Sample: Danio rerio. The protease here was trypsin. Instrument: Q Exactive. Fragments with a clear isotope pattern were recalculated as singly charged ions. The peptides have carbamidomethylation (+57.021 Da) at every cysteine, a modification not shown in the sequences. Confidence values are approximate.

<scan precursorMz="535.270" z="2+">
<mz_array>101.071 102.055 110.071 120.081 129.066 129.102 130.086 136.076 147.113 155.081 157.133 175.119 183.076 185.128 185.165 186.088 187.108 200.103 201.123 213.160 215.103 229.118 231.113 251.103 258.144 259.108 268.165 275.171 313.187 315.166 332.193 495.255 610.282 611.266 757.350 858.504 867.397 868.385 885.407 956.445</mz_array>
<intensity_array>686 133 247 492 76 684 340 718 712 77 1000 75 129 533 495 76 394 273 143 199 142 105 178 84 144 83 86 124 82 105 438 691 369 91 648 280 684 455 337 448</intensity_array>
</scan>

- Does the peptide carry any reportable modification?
  Nope.

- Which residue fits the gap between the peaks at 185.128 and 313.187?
  The peaks are 128.059 apart, matching glutamine (Q) with residue mass 128.059.

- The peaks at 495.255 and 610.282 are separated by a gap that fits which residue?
  Gap of 115.027 observed, consistent with residue mass 115.027 for aspartate (D).

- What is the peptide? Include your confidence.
  LAQFDYGQK
Chance of being right: 99%

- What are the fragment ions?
  101.071 → Q immonium
120.081 → F immonium
129.102 → y1-H2O
130.086 → y1-NH3
136.076 → Y immonium
147.113 → y1
157.133 → a2
185.128 → b2
186.088 → int GQ
200.103 → int AQ
258.144 → y2-NH3
275.171 → y2
313.187 → b3
315.166 → y3-NH3
332.193 → y3
495.255 → y4
610.282 → y5
757.350 → y6
867.397 → y7-H2O
868.385 → y7-NH3
885.407 → y7
956.445 → y8

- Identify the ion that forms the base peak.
  The annotation at m/z 157.133 is a2, which stands for the first 2 residues (LA), charge 1+, minus CO.

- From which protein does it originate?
  ATPase family AAA domain containing 3 (atad3, Q6NZU8), residues 500 to 508.

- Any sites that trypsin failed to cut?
  Zero.